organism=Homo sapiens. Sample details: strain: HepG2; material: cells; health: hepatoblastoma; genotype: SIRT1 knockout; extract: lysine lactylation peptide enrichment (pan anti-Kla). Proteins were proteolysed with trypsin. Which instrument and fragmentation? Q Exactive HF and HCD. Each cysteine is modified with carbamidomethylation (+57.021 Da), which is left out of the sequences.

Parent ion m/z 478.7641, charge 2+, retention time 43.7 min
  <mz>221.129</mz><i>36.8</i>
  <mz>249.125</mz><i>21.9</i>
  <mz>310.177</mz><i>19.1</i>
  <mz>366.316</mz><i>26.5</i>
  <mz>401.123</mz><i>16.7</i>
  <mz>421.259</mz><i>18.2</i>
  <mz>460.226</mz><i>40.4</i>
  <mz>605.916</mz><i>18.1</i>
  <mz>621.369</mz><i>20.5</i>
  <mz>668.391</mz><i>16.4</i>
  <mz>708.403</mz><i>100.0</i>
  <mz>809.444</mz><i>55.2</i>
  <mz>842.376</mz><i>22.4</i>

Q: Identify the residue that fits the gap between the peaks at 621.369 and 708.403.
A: The step is 87.034; serine (S) has residue mass 87.032 and matches it.

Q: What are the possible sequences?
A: FTSK[+72.0211]FVR
How sure: highly likely
Next best: -

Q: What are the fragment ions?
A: 221.129 -> a2, 249.125 -> b2, 421.259 -> y3, 621.369 -> y4, 708.403 -> y5, 809.444 -> y6

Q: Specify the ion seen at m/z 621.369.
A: What appears at m/z 621.369 is y4, namely the last 4 residues (KFVR), charge 1+.

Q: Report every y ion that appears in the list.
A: y3, y4, y5 and y6.

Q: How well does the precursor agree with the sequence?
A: Calculated m/z: 478.7636; error: +1.0 ppm.